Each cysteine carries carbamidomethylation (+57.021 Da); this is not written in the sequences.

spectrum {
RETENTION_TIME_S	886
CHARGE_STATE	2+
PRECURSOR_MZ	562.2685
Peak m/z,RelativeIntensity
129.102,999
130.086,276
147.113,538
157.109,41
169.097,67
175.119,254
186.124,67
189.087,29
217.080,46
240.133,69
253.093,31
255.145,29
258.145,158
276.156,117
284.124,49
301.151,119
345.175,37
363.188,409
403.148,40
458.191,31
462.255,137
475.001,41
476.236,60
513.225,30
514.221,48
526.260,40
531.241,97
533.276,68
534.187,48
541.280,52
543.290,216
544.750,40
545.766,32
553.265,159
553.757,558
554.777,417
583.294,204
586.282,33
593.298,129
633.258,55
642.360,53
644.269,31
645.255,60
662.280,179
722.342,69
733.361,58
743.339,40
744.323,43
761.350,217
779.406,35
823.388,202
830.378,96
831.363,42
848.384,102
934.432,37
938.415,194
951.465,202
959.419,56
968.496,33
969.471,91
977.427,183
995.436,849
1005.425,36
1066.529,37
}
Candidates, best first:
1. KGDTEMVSEK, secure, 99%
Modified residues: none
Molecular formula: C45H78N12O19S
Theoretical neutral mass: 1122.5227 Da
Error: -0.2 ppm
Matched intensity: 73%
Cleavages seen: 9 of 9
Species: Dicentrarchus labrax
Order not fixed by the main ion series: none
Annotated peaks: 129.102 (y1-H2O), 995.436 (y9), 553.757 (parent-NH3^2), 147.113 (y1), 363.188 (y3), 130.086 (y1-NH3), 761.350 (b7), 823.388 (y7), 938.415 (y8), 977.427 (b9), 662.280 (b6), 553.265 (parent-H2O^2), 258.145 (y2-H2O), 462.255 (y4), 593.298 (y5), 301.151 (b3), 276.156 (y2), 848.384 (b8), 531.241 (b5), 830.378 (b8-H2O), 722.342 (y6), 169.097 (b2-NH3), 186.124 (b2), 645.255 (b6-NH3), 733.361 (a7), 959.419 (b9-H2O), 284.124 (b3-NH3), 217.080 (internal DT), 744.323 (b7-NH3), 831.363 (b8-NH3), 403.148 (internal GDTE), 743.339 (b7-H2O), 345.175 (y3-H2O), 644.269 (b6-H2O), 189.087 (internal DT-CO)

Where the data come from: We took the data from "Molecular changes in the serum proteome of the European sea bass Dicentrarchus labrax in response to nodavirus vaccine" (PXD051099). The sample under study is from Dicentrarchus labrax. The sample: material: blood serum. Digested with trypsin. MS used: Orbitrap Exploris 480.